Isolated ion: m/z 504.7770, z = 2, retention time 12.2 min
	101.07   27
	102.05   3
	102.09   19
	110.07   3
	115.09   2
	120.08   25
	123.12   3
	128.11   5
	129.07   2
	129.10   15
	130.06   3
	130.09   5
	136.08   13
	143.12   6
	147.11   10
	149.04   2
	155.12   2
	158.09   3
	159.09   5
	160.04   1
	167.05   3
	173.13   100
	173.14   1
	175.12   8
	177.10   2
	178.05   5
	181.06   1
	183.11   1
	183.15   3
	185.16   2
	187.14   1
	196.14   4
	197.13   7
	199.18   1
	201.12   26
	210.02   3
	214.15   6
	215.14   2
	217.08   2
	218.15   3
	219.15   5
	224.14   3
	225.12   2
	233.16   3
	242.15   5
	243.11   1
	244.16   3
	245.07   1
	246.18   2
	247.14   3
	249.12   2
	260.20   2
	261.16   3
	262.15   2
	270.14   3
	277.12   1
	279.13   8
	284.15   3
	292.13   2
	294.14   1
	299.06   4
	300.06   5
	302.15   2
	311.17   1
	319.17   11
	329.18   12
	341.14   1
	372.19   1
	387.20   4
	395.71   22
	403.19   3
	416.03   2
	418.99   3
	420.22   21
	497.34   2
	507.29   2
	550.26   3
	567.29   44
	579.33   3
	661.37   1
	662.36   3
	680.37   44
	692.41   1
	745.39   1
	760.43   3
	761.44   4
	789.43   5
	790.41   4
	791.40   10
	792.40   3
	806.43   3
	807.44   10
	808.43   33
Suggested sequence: SLQLFTGSR (confidence 99%)
Chemical formula: C44H73N13O14
Calculated mass: 1007.5400 Da
Bonds covered: 7 of 8
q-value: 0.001
Protein: RNA-binding region RNP-1 domain-containing protein (DDB_G0285361, Q54NB4)
Residues: 234-242
Order not fixed by the main ion series: S1-L2
Assigned peaks:
* 175.12 = y1
* 262.15 = y2
* 319.17 = y3
* 420.22 = y4
* 567.29 = y5
* 284.15 = y5++
* 680.37 = y6
* 808.43 = y7
* 201.12 = b2
* 329.18 = b3
* 158.09 = y1-NH3
* 302.15 = y3-NH3
* 403.19 = y4-NH3
* 550.26 = y5-NH3
* 662.36 = y6-H2O
* 790.41 = y7-H2O
* 791.40 = y7-NH3
* 395.71 = y7-H2O++
* 183.11 = b2-H2O
* 311.17 = b3-H2O
* 173.13 = a2
* 214.15 = int(LQ-CO)
* 233.16 = int(LF-CO)
* 242.15 = int(LQ)
* 249.12 = int(FT)
* 261.16 = int(LF)
* 101.07 = immonium Q
* 120.08 = immonium F

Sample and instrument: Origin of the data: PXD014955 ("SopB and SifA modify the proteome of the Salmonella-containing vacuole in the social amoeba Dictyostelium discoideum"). The study's record names Dictyostelium discoideum and Salmonella enterica subsp. enterica serovar Typhimurium str. 14028S. Conditions of this sample: fraction: gel slice 6. Proteins were subjected to digestion with trypsin. Which instrument and fragmentation? Q Exactive and HCD.